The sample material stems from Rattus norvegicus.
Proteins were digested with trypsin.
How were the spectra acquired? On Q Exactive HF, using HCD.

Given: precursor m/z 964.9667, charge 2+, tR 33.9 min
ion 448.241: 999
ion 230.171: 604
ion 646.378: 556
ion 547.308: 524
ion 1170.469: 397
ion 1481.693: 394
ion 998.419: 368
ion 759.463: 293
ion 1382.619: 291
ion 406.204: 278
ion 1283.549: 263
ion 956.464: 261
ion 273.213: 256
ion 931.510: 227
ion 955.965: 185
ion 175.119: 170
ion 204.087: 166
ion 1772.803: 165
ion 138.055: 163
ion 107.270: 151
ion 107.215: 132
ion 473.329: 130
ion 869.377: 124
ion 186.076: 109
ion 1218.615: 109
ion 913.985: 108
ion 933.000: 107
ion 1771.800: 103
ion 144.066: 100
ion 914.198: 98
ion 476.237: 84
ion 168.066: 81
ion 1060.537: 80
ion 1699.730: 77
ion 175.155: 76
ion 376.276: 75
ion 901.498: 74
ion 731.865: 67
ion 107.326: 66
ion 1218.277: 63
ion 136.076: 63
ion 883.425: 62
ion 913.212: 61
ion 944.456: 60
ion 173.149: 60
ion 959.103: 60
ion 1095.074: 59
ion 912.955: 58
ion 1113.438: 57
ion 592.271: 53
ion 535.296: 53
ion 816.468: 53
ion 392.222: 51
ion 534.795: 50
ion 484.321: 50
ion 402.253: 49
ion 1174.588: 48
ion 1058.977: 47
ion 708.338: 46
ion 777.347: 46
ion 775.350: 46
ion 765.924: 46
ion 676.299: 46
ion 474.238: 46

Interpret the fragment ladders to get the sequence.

The precursor sits at m/z 964.9667 with charge 2+, so the neutral mass is 1927.919 Da.

y series, C-terminal residue first, counted from water plus a proton (19.018):
y1 175.119: +156.101 = R
y? 406.204: +231.085 = maybe A + C(+57.02); order not shown
y? 592.271: +186.067 = maybe W, or A + D, or E + G; order not shown
y? 869.377: +277.106 = maybe N + Y; order not shown
y? 998.419: +129.042 = E
y? 1113.438: +115.019 = D
y? 1170.469: +57.031 = G
y? 1283.549: +113.080 = L/I
y? 1382.619: +99.070 = V
y? 1481.693: +99.074 = V
Taking the last y ion from MH+ leaves 447.23 = maybe A + M(+15.99), or M + S, after taking off the terminal +229.16; order not shown

The b series goes from the N-terminus, and its starting value is a proton (1.007):
b? 448.241: +447.234 = maybe A + M(+15.99), or M + S, after taking off the terminal +229.16; order not shown
b? 547.308: +99.067 = V
b? 646.378: +99.070 = V
b? 759.463: +113.085 = L/I
b? 931.510: +172.047 = maybe D + G; order not shown
b? 1174.588: +243.078 = maybe D + Q, or E + N; order not shown

From b 1174.588, y 869.377 and the neutral mass: 114.03 = N
From b 1174.588, y 592.271 and the neutral mass: 163.07 = Y

These singly charged ions give only part of the sequence: <gap 447.234>VVLGDENY<gap 186.067><gap 231.085>R. L stands for leucine or isoleucine, which have the same mass.

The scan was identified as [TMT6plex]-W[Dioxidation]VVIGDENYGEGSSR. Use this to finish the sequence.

447.234: [TMT6plex]-W[Dioxidation], 447.232 by calculation
186.067: GE, 186.064 by calculation
231.085: GSS, 231.086 by calculation
Whole peptide: calculated 1927.911 Da, measured 1927.919.

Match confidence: 0.90
Interpreted peaks: {"136.076": "Imm-Y", "175.119": "y1", "230.171": "intact tag", "406.204": "y4", "448.241": "b1", "547.308": "b2", "592.271": "y6", "646.378": "b3", "759.463": "b4", "869.377": "y8", "931.510": "b6", "955.965": "parent-H2O++", "956.464": "parent-H2O++ iso1", "998.419": "y9", "1113.438": "y10", "1170.469": "y11", "1174.588": "b8", "1283.549": "y12", "1382.619": "y13", "1481.693": "y14"}